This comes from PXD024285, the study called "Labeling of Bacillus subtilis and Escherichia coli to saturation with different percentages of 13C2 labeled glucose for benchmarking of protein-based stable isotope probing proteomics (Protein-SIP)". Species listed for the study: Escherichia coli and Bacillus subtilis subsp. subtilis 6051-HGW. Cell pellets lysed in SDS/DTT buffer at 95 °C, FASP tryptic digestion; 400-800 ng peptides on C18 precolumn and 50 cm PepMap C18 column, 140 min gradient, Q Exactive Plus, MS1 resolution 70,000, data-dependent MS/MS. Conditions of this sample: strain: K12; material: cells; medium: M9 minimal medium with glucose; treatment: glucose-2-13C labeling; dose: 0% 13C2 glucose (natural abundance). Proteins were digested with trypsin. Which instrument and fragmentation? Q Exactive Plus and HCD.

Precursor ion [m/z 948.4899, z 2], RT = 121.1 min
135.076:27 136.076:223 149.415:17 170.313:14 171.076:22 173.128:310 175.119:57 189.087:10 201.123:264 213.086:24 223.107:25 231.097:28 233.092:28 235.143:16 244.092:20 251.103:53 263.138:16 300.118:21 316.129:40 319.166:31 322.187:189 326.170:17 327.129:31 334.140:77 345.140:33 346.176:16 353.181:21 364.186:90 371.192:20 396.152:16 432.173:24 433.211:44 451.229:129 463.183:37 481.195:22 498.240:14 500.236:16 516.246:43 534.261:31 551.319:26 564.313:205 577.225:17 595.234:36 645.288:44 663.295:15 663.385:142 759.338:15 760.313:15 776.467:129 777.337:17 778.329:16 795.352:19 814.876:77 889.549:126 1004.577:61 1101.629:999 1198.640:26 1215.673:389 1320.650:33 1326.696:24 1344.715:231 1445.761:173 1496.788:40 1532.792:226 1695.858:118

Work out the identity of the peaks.
175.119	y1
322.187	y2
451.229	y3
564.313	y4
663.385	y5
776.467	y6
889.549	y7
1004.577	y8
1101.629	y9
551.319	y9++
1215.673	y10
1344.715	y11
1532.792	y13
1695.858	y14
201.123	b2
364.186	b3
795.352	b7
1445.761	b13
1198.640	y10-NH3
1326.696	y11-H2O
346.176	b3-H2O
433.211	b4-H2O
534.261	b5-H2O
663.295	b6-H2O
777.337	b7-H2O
778.329	b7-NH3
173.128	a2
171.076	int. ST-H2O
189.087	int. ST
213.086	int. PD
223.107	int. YS-CO
231.097	int. TE
233.092	int. YS-H2O
235.143	int. VY-CO
244.092	int. EN
251.103	int. YS
263.138	int. VY
326.170	int. PDL
327.129	int. NPD
345.140	int. TEN
432.173	int. STEN
481.195	int. YSTE
136.076	Y immonium

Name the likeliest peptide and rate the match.
1) TVYSTENPDLLVLEFR | 99%

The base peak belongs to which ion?
For m/z 1101.629, the assignment is y9: the last 9 residues (PDLLVLEFR), charge 1+.